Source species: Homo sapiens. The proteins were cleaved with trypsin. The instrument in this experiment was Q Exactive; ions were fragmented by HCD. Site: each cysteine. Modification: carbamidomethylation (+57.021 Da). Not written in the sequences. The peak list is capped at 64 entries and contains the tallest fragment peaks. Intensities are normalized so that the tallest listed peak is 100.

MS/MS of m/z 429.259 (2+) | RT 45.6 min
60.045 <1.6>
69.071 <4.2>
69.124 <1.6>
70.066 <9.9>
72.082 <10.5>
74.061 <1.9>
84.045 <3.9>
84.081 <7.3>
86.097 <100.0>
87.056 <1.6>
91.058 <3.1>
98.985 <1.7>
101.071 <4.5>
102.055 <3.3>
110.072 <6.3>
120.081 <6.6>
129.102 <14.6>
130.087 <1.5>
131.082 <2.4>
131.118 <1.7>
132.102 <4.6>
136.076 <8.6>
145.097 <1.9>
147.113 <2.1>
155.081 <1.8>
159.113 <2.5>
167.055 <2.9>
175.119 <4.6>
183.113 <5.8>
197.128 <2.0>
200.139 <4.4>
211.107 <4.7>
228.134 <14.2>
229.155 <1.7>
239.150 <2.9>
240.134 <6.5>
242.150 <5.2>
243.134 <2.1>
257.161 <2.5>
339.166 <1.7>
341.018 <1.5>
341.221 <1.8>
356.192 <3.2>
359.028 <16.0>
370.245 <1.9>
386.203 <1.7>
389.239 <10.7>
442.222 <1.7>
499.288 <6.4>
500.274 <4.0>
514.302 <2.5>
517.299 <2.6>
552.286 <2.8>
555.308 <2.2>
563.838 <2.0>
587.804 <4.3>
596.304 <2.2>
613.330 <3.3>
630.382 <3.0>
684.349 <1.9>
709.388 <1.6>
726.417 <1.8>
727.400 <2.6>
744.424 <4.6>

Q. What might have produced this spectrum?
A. INLQKEI
Reliability: strong, 95%
Runners-up: none found

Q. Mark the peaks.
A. 86.097 (imm L/I), 228.134 (b2), 389.239 (y3), 84.081 (imm K-NH3), 499.288 (y4-H2O), 242.150 (int(LQ)), 211.107 (b2-NH3), 744.424 (y6), 132.102 (y1), 101.071 (imm Q), 200.139 (a2), 500.274 (y4-NH3), 84.045 (imm E-H2O), 102.055 (imm E), 356.192 (int(NLQ)), 630.382 (y5), 727.400 (y6-NH3), 517.299 (y4), 257.161 (int(QK)), 243.134 (y2-H2O), 370.245 (int(LQK)), 726.417 (b6), 341.221 (b3), 386.203 (int(QKE)), 709.388 (b6-NH3), 87.056 (imm N)

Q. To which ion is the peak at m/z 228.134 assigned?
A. m/z 228.134: b2, the first 2 residues (IN), charge 1+.

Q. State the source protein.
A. Caveolin-1 (CAV1, Q03135), residues 172 to 178; it is shared, with other genes numbering 1.

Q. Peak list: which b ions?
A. b2, b3 and b6.

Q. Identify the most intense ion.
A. That peak, m/z 86.097, is imm L/I: the immonium ion of leucine or isoleucine.